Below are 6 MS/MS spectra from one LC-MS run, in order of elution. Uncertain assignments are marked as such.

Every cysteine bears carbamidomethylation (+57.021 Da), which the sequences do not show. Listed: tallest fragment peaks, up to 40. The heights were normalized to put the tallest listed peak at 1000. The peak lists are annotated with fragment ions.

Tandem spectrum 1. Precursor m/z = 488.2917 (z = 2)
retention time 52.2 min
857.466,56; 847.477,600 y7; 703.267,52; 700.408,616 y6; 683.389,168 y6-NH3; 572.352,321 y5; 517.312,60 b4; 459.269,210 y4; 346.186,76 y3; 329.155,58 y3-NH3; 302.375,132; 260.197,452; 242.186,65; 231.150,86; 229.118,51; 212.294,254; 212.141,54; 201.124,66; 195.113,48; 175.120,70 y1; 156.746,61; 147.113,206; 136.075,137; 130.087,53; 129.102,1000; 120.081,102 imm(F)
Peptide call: KFQILNGR (0.99)
Elemental formula: C44H74N14O11
Order not shown by the fragments: N6-G7

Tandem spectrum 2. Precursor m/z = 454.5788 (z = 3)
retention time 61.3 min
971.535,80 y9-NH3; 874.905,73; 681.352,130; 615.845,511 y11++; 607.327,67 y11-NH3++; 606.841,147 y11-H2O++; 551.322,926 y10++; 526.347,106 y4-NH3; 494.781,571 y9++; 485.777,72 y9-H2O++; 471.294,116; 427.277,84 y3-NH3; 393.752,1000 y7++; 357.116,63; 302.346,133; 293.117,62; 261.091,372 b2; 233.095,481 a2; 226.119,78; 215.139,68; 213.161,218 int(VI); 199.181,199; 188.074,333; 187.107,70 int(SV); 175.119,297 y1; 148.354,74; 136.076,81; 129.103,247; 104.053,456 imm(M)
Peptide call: MELSDGSVVIRR (0.90)
Elemental formula: C56H100N18O19S
Order not shown by the fragments: S4-D5, G6-R11

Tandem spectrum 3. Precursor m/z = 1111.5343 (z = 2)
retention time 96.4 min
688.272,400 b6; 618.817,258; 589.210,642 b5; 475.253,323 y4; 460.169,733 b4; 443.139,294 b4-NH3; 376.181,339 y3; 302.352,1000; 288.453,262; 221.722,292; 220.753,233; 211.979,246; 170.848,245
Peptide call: [+42.0106]-SSNEEVFTQINATANVVDNK (0.90)
Elemental formula: C93H148N26O37
Order not shown by the fragments: S1-E4, F7-V16, D18-K20

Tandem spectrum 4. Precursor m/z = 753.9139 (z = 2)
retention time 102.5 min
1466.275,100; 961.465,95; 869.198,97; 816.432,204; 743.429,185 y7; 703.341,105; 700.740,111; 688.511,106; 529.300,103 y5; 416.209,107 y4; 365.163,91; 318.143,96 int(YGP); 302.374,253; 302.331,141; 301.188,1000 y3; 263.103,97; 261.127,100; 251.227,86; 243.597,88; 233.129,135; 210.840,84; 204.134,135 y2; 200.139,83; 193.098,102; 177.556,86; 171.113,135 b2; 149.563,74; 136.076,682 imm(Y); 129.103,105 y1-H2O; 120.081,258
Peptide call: LGYGPYLTLIDPGK (0.90)
Elemental formula: C72H111N15O20
Order not shown by the fragments: L1-G2, Y3-L7, T8-L9, G13-K14

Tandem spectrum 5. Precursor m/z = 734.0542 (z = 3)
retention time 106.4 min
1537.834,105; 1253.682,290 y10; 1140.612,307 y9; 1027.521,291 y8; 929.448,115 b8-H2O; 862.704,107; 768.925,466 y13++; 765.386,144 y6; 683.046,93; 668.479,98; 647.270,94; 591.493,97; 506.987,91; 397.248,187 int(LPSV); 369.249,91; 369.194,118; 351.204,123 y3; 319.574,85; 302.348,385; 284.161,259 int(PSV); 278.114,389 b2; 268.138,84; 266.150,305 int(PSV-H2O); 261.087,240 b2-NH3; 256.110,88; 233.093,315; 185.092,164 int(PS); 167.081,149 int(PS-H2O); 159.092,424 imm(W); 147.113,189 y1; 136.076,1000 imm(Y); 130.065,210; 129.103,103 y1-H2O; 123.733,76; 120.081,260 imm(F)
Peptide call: YNWSLPSVLLVYREEGFK (0.90)
Elemental formula: C105H154N24O28
Order not shown by the fragments: Y1-N2, W3-L5, P6-V8, V11-Y12, R13-E15, G16-F17

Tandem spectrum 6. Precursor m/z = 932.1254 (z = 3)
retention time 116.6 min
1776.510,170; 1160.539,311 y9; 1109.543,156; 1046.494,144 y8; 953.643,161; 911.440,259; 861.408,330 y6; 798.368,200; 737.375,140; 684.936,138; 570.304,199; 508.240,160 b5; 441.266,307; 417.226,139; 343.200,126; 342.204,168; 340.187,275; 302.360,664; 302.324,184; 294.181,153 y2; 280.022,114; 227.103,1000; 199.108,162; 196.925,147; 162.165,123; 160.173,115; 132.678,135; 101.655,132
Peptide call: [-17.0265]-QGLPEIQDSQLLESLNNAYQEFFK (0.60) / none of these (0.40)

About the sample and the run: Species of origin: Saccharomyces cerevisiae. Complexome profiling of yeast mitochondria: digitonin-solubilised mitochondrial protein assemblies were separated by blue native gel electrophoresis, the gel lane was cryo-sliced into 0.3 mm slices and each slice was analysed by quantitative LC-MS to build abundance-mass profiles for the mitochondrial proteome. The profiles were used to find assemblies and quality-control factors at the protein import gate. enzyme=trypsin. The measurements were made on Orbitrap Exploris 480.